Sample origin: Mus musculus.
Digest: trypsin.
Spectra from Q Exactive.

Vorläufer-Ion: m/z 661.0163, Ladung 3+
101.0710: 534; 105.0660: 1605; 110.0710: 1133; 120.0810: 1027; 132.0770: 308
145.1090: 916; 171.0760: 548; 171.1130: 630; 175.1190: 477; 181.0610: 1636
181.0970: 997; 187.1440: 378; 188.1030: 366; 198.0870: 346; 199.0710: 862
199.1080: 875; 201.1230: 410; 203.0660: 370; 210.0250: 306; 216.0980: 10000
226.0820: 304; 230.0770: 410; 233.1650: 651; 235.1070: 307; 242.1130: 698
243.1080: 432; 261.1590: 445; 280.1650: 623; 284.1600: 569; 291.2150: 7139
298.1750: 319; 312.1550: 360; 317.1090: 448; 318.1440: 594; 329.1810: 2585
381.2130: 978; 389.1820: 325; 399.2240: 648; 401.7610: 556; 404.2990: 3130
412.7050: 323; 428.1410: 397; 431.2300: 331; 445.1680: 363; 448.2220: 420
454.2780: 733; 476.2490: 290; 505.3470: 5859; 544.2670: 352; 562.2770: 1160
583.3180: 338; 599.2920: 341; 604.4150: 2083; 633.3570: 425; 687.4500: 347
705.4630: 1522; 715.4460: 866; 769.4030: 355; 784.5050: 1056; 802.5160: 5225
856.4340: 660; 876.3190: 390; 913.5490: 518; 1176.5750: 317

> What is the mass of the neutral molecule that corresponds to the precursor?
It is 1980.027 Da, since (m/z − 1.00728) × 3 gives that value.

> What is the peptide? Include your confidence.
SQIFSTASDNQPTVTIK[+144.1021]
Assignment confidence: almost certain, 99%

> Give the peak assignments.
291.2150 -> y1, 404.2990 -> y2, 505.3470 -> y3, 604.4150 -> y4, 705.4630 -> y5, 802.5160 -> y6, 401.7610 -> y6 2+, 216.0980 -> b2, 329.1810 -> b3, 476.2490 -> b4, 687.4500 -> y5-H2O, 784.5050 -> y6-H2O, 913.5490 -> y7-NH3, 198.0870 -> b2-H2O, 199.0710 -> b2-NH3, 312.1550 -> b3-NH3, 188.1030 -> a2, 171.1130 -> int PT-CO, 181.0970 -> int PT-H2O, 199.1080 -> int PT, 201.1230 -> int TV, 203.0660 -> int SD, 230.0770 -> int DN, 233.1650 -> int IF-CO, 235.1070 -> int FS, 243.1080 -> int NQ, 261.1590 -> int IF, 280.1650 -> int PTV-H2O, 298.1750 -> int PTV, 317.1090 -> int SDN, 399.2240 -> int PTVT, 445.1680 -> int SDNQ, 101.0710 -> Imm-Q, 120.0810 -> Imm-F, 145.1090 -> cleaved tag

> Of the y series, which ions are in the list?
y1, y2, y3, y4, y5 and y6.

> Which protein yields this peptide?
Endoplasmic reticulum chaperone BiP (Hspa5, P20029), residues 449 to 465.

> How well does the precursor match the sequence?
theoretical_mz=661.0168; error=-0.8 ppm.

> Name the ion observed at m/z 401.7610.
The peak at m/z 401.7610 belongs to y6 2+, i.e. the last 6 residues (PTVTIK), charge 2+.